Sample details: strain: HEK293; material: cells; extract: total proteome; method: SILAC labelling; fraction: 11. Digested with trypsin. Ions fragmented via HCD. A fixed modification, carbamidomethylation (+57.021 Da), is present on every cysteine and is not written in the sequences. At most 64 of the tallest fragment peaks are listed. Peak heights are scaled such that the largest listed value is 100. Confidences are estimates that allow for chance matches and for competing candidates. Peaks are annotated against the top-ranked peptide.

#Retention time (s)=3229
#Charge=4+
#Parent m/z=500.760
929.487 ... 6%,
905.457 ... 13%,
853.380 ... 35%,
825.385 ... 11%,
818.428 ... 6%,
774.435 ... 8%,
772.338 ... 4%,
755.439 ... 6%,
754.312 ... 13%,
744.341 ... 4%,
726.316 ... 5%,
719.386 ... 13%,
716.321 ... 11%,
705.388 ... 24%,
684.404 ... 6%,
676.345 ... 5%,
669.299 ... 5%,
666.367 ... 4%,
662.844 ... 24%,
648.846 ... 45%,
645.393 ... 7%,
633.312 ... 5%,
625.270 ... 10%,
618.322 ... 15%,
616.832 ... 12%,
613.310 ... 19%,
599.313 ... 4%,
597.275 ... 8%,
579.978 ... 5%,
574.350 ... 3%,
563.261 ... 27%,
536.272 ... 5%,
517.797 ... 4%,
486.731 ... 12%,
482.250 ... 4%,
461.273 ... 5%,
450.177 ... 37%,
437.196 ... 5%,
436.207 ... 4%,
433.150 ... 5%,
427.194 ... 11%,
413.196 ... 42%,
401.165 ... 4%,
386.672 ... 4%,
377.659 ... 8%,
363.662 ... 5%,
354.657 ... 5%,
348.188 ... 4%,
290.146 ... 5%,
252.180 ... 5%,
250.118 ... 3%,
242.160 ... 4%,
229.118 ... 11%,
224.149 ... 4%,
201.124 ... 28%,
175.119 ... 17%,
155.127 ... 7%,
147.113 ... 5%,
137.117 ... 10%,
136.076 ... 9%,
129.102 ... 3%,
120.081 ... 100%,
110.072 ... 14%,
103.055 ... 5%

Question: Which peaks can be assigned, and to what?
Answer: {"y1": 175.12, "y2": 290.15, "y3": 450.18, "y4": 563.26, "y5": 676.35, "y8": 929.49, "y10(2+)": 616.83, "y11(2+)": 666.37, "y14(3+)": 579.98, "y15(3+)": 618.32, "b5": 669.30, "b8(2+)": 536.27, "b10(2+)": 613.31, "b11(2+)": 662.84, "b12(2+)": 719.39, "y3-NH3": 433.15, "imm F": 120.08, "imm Y": 136.08}

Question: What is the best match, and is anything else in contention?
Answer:
#1 FDRYSVFRPGVLLCDR (almost certain)